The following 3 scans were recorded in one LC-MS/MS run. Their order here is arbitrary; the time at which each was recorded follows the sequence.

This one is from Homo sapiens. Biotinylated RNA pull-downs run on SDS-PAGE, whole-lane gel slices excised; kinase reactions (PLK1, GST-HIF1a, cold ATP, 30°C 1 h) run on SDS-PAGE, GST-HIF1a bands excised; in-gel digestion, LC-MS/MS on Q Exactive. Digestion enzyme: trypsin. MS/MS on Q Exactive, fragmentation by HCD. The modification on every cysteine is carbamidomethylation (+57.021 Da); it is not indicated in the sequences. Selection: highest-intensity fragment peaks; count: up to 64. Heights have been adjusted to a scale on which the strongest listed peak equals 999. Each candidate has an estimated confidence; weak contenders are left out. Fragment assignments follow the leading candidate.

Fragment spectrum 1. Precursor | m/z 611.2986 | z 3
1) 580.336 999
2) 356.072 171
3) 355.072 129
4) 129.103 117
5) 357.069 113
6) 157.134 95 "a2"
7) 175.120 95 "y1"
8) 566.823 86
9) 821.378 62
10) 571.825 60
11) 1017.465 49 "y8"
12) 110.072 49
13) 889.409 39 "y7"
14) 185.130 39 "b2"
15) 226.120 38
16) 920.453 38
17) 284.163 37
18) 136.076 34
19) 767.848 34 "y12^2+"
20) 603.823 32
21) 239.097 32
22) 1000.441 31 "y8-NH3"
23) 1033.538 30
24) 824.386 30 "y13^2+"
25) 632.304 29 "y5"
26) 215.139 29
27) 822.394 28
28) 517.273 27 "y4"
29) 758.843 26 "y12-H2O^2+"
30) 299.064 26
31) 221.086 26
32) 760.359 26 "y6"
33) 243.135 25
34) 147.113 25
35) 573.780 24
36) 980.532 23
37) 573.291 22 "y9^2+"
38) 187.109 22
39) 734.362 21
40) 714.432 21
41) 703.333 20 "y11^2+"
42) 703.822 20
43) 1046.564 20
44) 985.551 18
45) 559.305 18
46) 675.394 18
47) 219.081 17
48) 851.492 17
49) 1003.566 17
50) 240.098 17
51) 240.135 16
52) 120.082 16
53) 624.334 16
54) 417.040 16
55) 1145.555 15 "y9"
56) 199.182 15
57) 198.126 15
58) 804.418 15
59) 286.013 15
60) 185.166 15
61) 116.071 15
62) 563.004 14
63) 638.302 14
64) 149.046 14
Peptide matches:
  ALIEMEKQQ(+0.98)QDQVDR, 85%
  ALIEMEKQQQ(+0.98)DQVDR, 5%
  ALIEMEKQ(+0.98)QQDQVDR, 5%
The fragments leave the site open.
Eluted at 67.6 min

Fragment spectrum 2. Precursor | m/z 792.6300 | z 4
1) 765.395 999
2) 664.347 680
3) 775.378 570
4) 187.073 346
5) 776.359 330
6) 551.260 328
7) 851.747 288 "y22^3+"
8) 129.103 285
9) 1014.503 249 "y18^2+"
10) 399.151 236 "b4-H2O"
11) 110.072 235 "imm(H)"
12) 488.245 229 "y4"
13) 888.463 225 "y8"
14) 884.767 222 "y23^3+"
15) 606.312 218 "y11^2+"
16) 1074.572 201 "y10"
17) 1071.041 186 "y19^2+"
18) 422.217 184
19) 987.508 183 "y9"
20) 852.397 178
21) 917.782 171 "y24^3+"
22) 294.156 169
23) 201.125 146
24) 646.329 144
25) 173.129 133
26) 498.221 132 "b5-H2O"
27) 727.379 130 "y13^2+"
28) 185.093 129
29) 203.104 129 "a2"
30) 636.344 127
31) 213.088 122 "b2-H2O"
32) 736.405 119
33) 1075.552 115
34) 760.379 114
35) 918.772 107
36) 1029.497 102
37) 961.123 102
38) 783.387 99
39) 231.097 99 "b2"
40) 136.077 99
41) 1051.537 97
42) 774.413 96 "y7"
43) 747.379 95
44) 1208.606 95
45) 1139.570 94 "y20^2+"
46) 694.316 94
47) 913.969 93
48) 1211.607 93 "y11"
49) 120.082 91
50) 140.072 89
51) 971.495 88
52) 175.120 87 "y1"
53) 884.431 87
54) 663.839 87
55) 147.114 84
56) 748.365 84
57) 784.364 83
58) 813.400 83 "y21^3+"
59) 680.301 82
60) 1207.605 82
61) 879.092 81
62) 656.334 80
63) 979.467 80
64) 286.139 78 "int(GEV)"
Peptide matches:
  ETGEVVDCHLSDMLQQ(+0.98)LHSVNASKPSER, 85%
  ETGEVVDCHLSDMLQ(+0.98)QLHSVNASKPSER, 10%
The fragments leave the site open.
Eluted at 89.4 min

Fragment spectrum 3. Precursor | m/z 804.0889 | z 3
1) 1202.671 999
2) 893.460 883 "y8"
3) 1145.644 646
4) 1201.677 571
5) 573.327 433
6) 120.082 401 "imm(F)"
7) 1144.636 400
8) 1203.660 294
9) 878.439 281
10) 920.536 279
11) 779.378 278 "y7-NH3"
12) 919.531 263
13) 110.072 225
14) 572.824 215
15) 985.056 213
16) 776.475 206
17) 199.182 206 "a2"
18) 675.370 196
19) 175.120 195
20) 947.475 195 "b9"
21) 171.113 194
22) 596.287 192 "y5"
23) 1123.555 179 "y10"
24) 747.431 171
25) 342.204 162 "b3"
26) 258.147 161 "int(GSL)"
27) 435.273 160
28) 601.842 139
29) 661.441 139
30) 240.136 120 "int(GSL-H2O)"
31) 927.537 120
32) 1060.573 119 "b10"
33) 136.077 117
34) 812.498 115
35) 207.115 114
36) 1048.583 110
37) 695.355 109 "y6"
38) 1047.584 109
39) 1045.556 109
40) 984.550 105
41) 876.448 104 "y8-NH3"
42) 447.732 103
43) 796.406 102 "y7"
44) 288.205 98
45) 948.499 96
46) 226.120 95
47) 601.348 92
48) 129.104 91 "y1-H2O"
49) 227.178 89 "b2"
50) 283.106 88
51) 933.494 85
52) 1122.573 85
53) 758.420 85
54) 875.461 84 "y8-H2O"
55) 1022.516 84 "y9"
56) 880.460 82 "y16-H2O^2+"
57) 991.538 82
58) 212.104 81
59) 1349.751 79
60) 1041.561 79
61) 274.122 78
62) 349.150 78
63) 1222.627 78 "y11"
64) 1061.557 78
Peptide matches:
  LLDFGSLSNLQVTQ(+0.98)PTVGMNFK, 95%
Eluted at 104.2 min